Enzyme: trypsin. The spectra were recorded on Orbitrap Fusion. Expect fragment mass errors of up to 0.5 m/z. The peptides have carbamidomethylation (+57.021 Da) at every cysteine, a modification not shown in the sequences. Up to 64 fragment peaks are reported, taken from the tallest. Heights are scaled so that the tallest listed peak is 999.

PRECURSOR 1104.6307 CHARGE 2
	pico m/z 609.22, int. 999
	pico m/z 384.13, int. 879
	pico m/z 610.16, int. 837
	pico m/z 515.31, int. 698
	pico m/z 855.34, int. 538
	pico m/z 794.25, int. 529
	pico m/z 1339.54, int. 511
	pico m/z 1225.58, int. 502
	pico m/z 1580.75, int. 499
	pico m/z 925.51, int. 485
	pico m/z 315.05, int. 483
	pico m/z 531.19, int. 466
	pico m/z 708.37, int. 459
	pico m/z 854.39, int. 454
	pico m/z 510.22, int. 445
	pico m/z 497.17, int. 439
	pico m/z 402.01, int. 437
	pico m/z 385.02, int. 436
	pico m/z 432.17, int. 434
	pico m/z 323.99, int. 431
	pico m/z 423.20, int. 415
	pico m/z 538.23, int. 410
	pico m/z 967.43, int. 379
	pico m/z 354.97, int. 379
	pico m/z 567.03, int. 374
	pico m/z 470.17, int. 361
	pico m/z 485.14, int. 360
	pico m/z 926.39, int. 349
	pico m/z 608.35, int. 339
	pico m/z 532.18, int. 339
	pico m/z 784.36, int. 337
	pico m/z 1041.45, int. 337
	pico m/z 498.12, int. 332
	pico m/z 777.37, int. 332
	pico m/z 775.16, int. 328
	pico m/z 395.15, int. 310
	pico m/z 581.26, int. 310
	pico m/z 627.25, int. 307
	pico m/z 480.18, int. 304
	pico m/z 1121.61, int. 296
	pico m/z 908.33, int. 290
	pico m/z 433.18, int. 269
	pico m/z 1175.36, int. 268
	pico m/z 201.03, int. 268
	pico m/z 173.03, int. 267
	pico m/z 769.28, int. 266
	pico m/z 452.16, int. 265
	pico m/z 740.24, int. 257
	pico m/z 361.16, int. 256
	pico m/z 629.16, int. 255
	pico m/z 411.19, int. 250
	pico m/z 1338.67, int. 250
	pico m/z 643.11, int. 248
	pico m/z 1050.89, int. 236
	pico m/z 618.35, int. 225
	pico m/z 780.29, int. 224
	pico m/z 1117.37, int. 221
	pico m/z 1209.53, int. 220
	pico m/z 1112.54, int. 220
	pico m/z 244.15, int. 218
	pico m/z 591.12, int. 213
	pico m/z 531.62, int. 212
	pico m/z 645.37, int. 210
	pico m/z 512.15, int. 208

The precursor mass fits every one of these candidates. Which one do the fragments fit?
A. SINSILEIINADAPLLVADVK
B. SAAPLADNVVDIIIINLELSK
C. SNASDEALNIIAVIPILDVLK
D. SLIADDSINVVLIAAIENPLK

Answer: A

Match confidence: 99%
Matched peaks: b4-H2O 384.13 | b5 515.31 | y12 1225.58 | y15 1580.75 | y9 925.51 | b3 315.05 | y5 531.19 | y8 854.39 | b5-H2O 497.17 | b4 402.01 | y4 432.17 | y9 M+1 926.39 | b2 201.03 | a2 173.03 | b7-NH3 740.24 | y3 361.16 | y13 1338.67